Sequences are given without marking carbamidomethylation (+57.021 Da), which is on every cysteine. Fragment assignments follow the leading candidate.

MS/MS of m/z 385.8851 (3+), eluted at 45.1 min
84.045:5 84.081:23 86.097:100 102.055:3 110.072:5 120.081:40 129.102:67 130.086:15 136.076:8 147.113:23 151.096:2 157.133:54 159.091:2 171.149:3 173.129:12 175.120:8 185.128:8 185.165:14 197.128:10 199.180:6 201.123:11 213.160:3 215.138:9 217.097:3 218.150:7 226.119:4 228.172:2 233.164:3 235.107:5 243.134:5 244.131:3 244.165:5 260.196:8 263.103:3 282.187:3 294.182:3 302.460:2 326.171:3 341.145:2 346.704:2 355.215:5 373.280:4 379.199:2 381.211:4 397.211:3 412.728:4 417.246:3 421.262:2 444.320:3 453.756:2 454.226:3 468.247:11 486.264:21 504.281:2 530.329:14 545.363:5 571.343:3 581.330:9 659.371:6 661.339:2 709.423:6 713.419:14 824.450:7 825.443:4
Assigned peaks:
84.08 → immonium K-NH3
86.10 → immonium L/I
120.08 → immonium F
129.10 → y1-H2O
130.09 → y1-NH3
136.08 → immonium Y
147.11 → y1
157.13 → a2
185.13 → b2
201.12 → y2-NH3
218.15 → y2
235.11 → int. YA
244.13 → int. DK
263.10 → int. FD
346.70 → y6-NH3++
355.22 → y6++
381.21 → y3
412.73 → y7++
468.25 → y4
486.26 → y8++
504.28 → int. IFDK
581.33 → y5
709.42 → y6
824.45 → y7
Top candidate: AIFDKISYAK - almost certain
Calculated mass: 1154.6336 Da
Error: -0.1 ppm
Intensity explained: 69%
Backbone bonds with an ion: 8 of 9
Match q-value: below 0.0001
Protein match: Aminopeptidase N (A0A7M7QIJ2)
Order not shown by the fragments: A1-I2

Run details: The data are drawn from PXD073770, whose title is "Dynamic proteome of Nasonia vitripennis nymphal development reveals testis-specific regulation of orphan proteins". The sample is from Nasonia vitripennis. Peptides were produced with trypsin as the protease. Instrument used: Q Exactive HF.